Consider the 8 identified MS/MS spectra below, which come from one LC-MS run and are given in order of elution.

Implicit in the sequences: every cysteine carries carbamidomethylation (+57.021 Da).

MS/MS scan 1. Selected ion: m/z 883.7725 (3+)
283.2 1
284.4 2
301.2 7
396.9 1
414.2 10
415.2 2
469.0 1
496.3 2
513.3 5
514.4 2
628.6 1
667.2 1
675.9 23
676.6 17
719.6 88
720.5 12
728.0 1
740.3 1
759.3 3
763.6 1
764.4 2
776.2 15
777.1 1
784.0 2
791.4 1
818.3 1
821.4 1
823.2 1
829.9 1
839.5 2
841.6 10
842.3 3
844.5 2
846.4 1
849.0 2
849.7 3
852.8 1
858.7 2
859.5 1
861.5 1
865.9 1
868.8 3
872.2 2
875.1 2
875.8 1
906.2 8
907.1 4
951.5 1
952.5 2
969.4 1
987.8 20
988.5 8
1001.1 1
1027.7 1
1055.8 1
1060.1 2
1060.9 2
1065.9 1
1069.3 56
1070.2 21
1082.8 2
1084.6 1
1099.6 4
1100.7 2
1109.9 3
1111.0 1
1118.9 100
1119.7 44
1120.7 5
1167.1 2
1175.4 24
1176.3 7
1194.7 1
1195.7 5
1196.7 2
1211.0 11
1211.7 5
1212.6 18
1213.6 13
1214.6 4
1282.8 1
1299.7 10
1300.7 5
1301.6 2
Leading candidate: NDAIVYYEMLSPDSDLIQRPGPR
Match probability: 99%
Monoisotopic mass: 2648.2905 Da; Precursor mass error: +2.0 ppm
Matched peaks:
  301.2 b3
  414.2 b4
  415.2 b4 iso1
  513.3 b5
  514.4 b5 iso1
  675.9 y12++
  719.6 y13++
  776.2 y14++
  839.5 b7
  841.6 y15++
  906.2 y16++
  987.8 y17++
  1069.3 y18++
  1099.6 b9
  1100.7 b9 iso1
  1118.9 y19++
  1175.4 y20++
  1211.0 y21++
  1212.6 b10
  1213.6 b10 iso1
  1299.7 b11
  1300.7 b11 iso1

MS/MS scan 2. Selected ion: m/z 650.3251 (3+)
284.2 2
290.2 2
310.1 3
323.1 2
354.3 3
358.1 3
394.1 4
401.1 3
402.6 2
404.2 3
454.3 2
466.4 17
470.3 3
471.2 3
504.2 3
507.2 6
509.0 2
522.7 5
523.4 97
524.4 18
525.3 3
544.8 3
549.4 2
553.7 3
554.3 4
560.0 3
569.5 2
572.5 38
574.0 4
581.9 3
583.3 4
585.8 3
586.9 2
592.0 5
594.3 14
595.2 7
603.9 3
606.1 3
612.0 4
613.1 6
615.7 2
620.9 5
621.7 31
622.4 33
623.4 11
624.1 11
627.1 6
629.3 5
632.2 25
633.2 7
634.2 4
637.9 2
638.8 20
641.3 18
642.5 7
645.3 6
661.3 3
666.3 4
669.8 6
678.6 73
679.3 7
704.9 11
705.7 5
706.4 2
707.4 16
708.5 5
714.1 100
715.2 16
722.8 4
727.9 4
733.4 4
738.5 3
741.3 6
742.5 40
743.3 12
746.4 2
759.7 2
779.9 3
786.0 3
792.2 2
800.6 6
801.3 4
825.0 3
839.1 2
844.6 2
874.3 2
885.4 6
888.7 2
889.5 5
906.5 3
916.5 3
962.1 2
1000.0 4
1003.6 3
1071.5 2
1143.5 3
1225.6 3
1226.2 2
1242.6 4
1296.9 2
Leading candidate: QNDLEESVEVVIAGYQR
Match probability: 90%
Monoisotopic mass: 1947.9538 Da; Precursor mass error: -0.2 ppm
Matched peaks:
  358.1 b3
  466.4 y3
  523.4 y4
  524.4 y4 iso1
  572.5 b10++
  594.3 y5
  595.2 y5 iso1
  621.7 b11++
  678.6 b12++
  704.9 b13-H2O++
  707.4 y6
  708.5 y6 iso1
  714.1 b13++
  742.5 b14++
  1143.5 b10
  1242.6 b11

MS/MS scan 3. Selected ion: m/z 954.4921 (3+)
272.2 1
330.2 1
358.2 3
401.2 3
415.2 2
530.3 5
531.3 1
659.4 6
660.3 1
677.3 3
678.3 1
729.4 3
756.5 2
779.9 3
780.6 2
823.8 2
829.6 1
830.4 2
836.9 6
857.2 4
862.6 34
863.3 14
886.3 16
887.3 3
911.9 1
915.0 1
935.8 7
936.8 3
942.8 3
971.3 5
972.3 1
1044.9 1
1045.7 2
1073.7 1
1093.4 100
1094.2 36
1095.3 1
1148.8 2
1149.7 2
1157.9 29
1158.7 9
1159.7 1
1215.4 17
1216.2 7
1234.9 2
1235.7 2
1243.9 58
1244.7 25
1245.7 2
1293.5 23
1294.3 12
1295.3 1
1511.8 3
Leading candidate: EFVGDEPFAVVLGDDIVYNPEKPALK
Match probability: 99%
Monoisotopic mass: 2860.4535 Da; Precursor mass error: +0.3 ppm
Matched peaks:
  358.2 b3-H2O
  659.4 b6-H2O
  660.3 b6-H2O iso1
  677.3 b6
  678.3 b6 iso1
  779.9 y14++
  836.9 y15++
  862.6 y24+++
  886.3 y16++
  935.8 y17++
  971.3 y18++
  1093.4 y20++
  1157.9 y21++
  1215.4 y22++
  1243.9 y23++
  1293.5 y24++

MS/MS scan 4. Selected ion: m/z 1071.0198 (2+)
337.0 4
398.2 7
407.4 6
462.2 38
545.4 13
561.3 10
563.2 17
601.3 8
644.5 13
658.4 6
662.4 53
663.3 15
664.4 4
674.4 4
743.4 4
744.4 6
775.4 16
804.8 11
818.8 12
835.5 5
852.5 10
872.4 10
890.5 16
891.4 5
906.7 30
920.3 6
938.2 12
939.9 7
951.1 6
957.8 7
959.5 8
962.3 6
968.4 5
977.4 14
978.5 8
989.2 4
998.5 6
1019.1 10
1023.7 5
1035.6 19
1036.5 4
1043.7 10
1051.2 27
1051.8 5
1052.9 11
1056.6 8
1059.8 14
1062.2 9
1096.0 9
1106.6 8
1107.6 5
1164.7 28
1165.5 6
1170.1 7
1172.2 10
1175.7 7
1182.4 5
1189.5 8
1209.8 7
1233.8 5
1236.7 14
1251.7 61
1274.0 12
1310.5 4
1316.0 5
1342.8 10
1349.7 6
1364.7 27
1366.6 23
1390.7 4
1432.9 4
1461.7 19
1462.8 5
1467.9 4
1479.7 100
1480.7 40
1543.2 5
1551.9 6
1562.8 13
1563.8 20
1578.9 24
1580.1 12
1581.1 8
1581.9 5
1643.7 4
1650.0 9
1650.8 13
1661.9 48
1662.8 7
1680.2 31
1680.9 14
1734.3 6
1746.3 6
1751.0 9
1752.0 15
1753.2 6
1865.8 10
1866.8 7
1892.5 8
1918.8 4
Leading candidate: GYAVTAVDLSEEMLTVADEK
Match probability: 99%
Monoisotopic mass: 2140.0246 Da; Precursor mass error: +0.2 ppm
Matched peaks:
  462.2 y4
  545.4 b6-H2O
  561.3 y5
  563.2 b6
  644.5 b7-H2O or y6-H2O
  662.4 y6 or b7
  775.4 y7
  872.4 b9-H2O
  890.5 b9
  891.4 b9 iso1
  906.7 y8
  959.5 b10-H2O
  977.4 b10
  978.5 b10 iso1
  1035.6 y9
  1036.5 y9 iso1
  1062.2 p-H2O++
  1106.6 b11
  1107.6 b11 iso1
  1164.7 y10
  1165.5 y10 iso1
  1251.7 y11
  1364.7 y12
  1366.6 b13
  1461.7 b14-H2O or y13-H2O
  1479.7 y13
  1480.7 y13 iso1
  1562.8 b15-H2O
  1578.9 y14
  1580.1 y14 iso1
  1650.0 y15
  1661.9 b16-H2O
  1662.8 b16-H2O iso1
  1680.2 b16
  1751.0 y16 or b17
  1865.8 b18
  1866.8 b18 iso1

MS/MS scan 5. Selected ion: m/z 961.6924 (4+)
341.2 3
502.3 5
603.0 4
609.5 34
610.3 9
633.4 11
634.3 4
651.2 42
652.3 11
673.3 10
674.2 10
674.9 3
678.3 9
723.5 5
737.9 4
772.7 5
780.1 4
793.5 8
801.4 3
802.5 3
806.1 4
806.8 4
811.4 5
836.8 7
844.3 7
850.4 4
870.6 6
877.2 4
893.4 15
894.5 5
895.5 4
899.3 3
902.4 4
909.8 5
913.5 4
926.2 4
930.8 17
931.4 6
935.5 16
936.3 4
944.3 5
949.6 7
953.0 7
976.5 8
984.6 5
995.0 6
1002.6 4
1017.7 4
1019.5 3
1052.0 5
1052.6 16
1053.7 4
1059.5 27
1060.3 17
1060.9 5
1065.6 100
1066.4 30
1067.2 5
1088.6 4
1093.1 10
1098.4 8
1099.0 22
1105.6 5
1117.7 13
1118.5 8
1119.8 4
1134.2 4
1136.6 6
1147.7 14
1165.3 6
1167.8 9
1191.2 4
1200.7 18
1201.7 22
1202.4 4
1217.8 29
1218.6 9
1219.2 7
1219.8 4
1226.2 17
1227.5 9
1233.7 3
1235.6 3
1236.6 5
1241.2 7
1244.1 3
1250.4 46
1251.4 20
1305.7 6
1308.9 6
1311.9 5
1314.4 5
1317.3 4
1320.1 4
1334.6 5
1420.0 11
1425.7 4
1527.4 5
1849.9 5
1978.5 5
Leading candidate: SGEMFVPEVMESADTMNEGMQVVKPLITDADM[+15.9949]PTK
Match probability: 99%
Monoisotopic mass: 3842.7433 Da; Precursor mass error: -0.7 ppm
Matched peaks:
  609.5 y11++
  633.4 b6-H2O
  634.3 b6-H2O iso1
  651.2 b6
  652.3 b6 iso1
  673.3 y12++
  678.3 y6
  793.5 y7
  930.8 y17++
  976.5 b9
  995.0 y18++
  1052.0 y19++
  1065.6 y29+++
  1117.7 y20++
  1147.7 y31+++
  1200.7 b22++
  1217.8 y11
  1218.6 y11 iso1
  1236.6 b11
  1250.4 b23++

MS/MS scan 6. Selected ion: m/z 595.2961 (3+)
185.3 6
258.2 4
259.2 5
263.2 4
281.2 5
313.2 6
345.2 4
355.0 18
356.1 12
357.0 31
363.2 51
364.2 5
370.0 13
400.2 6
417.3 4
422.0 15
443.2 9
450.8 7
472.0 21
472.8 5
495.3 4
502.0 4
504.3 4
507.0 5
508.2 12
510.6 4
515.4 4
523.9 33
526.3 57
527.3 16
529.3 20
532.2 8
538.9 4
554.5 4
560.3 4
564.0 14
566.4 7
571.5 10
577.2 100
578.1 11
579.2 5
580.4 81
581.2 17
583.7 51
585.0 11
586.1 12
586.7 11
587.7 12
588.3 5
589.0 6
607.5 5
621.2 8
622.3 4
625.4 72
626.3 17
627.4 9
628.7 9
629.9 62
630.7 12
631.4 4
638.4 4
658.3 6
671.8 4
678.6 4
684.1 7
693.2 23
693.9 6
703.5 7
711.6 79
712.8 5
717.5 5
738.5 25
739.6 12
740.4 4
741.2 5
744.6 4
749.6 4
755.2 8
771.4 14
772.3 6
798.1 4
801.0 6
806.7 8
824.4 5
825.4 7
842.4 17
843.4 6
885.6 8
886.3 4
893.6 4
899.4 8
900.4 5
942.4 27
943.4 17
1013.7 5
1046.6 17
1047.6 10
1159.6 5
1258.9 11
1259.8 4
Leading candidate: GDNLEELAGFLVYSEK
Match probability: 99%
Monoisotopic mass: 1782.8676 Da; Precursor mass error: -0.6 ppm
Matched peaks:
  258.2 y2-H2O
  313.2 y5++
  345.2 y3-H2O
  363.2 y3
  364.2 y3 iso1
  370.0 y6++
  400.2 b4
  422.0 b8++
  472.0 y8++
  508.2 y4-H2O
  523.9 b10++
  526.3 y4
  527.3 y4 iso1
  529.3 b5
  564.0 y10++
  571.5 b11-H2O++
  580.4 b11++
  625.4 y5
  626.3 y5 iso1
  628.7 y11++
  629.9 b12++
  658.3 b6
  693.2 y12++
  711.6 b13++
  738.5 y6
  739.6 y6 iso1
  749.6 y13++
  771.4 b7
  772.3 b7 iso1
  806.7 y14++
  824.4 b8-H2O
  825.4 b8-NH3
  842.4 b8
  843.4 b8 iso1
  885.6 y7
  899.4 b9
  900.4 b9 iso1
  942.4 y8
  943.4 y8 iso1
  1013.7 y9
  1046.6 b10
  1047.6 b10 iso1
  1159.6 b11

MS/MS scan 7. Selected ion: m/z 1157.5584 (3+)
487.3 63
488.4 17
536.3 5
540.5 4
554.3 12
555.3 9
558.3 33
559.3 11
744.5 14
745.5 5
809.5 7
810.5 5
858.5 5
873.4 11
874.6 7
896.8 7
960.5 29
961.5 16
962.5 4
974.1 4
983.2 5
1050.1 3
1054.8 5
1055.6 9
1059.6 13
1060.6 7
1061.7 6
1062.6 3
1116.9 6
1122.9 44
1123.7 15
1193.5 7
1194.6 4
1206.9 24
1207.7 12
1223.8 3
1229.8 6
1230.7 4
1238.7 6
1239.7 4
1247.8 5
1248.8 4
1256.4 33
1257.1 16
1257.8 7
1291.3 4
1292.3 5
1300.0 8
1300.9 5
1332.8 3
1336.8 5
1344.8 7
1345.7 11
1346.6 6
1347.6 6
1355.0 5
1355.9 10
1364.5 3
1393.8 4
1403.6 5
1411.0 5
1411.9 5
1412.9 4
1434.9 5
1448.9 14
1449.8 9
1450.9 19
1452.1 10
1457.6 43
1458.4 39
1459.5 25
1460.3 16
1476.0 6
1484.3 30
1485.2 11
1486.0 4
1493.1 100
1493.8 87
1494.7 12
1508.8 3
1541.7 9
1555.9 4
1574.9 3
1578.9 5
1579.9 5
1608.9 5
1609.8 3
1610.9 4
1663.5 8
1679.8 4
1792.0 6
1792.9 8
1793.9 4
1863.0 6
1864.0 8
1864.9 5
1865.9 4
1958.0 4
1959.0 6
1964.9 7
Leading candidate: FATAYPGTPSTEILENVATYDGIVSEWAPNEK
Match probability: 99%
Monoisotopic mass: 3469.6565 Da; Precursor mass error: -0.9 ppm
Matched peaks:
  487.3 y4
  488.4 y4 iso1
  536.3 b5-H2O
  554.3 b5
  558.3 y5
  559.3 y5 iso1
  744.5 y6
  745.5 y6 iso1
  809.5 b8
  873.4 y7
  874.6 y7 iso1
  960.5 y8
  961.5 y8 iso1
  1059.6 y9
  1060.6 y9 iso1
  1206.9 b23++
  1223.8 b12
  1229.8 y11
  1256.4 b24++
  1300.0 b25++
  1336.8 b13
  1344.8 y12
  1457.6 b27++
  1493.1 b28++
  1541.7 b29++
  1578.9 b15
  1579.9 b15 iso1
  1608.9 y14
  1609.8 y14 iso1
  1679.8 y15
  1792.0 b17
  1792.9 b17 iso1
  1863.0 b18

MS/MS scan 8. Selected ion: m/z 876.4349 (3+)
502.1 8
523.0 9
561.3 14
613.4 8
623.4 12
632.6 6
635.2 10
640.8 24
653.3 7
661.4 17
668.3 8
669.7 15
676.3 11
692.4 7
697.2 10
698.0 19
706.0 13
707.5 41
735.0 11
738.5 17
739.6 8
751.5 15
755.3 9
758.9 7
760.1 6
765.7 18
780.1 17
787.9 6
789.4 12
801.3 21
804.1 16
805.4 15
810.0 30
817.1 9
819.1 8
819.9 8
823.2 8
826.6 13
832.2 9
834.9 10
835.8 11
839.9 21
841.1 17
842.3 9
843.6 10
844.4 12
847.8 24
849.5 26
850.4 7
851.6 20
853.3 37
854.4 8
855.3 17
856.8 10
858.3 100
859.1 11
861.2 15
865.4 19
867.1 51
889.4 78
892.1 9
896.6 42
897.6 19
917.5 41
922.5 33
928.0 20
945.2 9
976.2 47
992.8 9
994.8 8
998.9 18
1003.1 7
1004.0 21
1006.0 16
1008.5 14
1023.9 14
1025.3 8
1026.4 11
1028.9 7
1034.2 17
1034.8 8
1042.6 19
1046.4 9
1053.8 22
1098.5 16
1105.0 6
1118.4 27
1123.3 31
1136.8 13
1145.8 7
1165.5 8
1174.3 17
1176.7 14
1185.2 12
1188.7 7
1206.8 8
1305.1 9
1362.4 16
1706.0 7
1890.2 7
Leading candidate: SMAEAAGFQVTDLGIDVAIDTFVEK
Match probability: 90%
Monoisotopic mass: 2626.2836 Da; Precursor mass error: -0.3 ppm
Matched peaks:
  561.3 b6
  623.4 y5
  661.4 b13++
  738.5 y6
  739.6 y6 iso1
  758.9 y14-H2O++
  804.1 b16++
  844.4 b17-H2O++
  851.6 y7
  853.3 b17++
  865.4 a9
  889.4 b18++
  922.5 y8
  1003.1 b20++
  1006.0 y18++
  1034.2 y19++
  1053.8 b21++
  1105.0 y21++
  1136.8 y10
  1176.7 b23++
  1706.0 b17
  1890.2 b19

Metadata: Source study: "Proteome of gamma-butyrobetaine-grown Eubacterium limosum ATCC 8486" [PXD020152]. This sample is of Eubacterium limosum origin. Recorded for this sample: strain: ATCC 8486; genome: CP019962.1; material: cells; treatment: gamma-butyrobetaine as growth substrate; dose: 50 mM; medium: defined anaerobic low salt medium. The protein sample was treated with trypsin for digestion. Acquired on Orbitrap Fusion. Fragment tolerance: 0.5 m/z.